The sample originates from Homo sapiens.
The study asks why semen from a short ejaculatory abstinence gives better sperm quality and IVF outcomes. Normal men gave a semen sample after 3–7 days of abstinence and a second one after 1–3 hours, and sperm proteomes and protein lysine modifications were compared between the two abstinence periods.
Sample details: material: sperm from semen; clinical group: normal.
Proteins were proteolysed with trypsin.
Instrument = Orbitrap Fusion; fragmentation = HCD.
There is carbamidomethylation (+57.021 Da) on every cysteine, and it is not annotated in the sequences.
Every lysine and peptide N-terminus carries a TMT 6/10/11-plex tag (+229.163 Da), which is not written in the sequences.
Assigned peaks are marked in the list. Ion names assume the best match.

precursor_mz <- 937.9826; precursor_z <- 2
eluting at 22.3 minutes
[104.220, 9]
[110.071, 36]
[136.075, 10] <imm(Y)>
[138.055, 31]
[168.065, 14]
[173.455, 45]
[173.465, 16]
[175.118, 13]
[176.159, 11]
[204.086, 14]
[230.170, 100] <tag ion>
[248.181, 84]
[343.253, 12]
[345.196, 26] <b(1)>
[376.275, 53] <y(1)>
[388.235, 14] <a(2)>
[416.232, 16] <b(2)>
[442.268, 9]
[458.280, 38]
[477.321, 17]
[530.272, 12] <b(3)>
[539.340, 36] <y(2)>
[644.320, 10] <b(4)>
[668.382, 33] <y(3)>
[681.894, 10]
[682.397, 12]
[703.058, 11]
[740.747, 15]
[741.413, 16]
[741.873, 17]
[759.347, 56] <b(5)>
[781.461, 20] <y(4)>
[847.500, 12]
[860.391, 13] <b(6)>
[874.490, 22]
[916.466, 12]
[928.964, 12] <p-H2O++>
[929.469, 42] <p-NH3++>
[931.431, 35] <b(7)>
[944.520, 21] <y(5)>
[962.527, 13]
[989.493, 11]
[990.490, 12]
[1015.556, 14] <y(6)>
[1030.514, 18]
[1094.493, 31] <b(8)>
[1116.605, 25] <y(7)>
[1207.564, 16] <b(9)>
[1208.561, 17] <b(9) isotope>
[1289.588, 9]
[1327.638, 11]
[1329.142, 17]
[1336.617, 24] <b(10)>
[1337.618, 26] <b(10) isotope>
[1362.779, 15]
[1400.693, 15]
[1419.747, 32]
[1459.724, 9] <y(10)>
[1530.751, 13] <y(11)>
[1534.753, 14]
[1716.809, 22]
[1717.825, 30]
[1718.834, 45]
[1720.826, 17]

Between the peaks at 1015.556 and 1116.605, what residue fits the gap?
The residue mass of threonine (T) is 101.048, which matches the gap of 101.049.

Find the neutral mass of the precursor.
First m/z − 1.00728, then × 2: 1873.951 Da.

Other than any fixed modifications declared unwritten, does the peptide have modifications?
None to report.

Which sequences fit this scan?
{"DANNDTAYIEYK": "99%"}

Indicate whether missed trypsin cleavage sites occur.
Missed sites: 0.

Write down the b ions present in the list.
b1, b2, b3, b4, b5, b6, b7, b8, b9 and b10.